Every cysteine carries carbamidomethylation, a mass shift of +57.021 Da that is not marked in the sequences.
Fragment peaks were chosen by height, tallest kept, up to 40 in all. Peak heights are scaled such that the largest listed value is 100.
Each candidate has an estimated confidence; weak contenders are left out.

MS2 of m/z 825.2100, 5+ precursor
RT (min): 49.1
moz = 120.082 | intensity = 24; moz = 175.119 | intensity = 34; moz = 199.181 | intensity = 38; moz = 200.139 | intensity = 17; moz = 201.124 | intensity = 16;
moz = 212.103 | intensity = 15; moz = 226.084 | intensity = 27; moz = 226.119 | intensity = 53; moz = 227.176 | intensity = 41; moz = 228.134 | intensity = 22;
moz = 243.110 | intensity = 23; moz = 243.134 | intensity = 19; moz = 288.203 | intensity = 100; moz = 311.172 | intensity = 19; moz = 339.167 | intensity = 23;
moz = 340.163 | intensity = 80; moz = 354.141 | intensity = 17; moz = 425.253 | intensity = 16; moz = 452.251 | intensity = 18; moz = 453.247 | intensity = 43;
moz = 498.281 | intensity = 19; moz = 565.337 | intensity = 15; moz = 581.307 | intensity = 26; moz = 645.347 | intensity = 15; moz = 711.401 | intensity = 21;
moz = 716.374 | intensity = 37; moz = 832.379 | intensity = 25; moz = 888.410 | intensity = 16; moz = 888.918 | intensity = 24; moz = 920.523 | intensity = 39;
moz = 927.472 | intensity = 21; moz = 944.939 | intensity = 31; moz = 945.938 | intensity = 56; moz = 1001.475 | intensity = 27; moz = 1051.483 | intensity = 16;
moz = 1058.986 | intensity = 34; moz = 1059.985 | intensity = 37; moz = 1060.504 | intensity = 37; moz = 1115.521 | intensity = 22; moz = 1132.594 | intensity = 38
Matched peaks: 340.163: int PQN; 945.938: y15^2+; 453.247: int LPQN; 227.176: b2; 920.523: y7; 1132.594: y9; 199.181: a2; 175.119: y1; 581.307: int PQNIQ; 120.082: Imm-F; 243.110: int QGG; 228.134: int GGI; 711.401: b7; 498.281: y4; 452.251: y7-NH3^2+; 645.347: y5
Shortlist:
  LLEQGGILPQNIQDQNQDLNLCTSCHPDKFFSHVR	60%
Observed mass: 4121.014 Da

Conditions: Origin (species): Homo sapiens. Method used for fragmentation: HCD.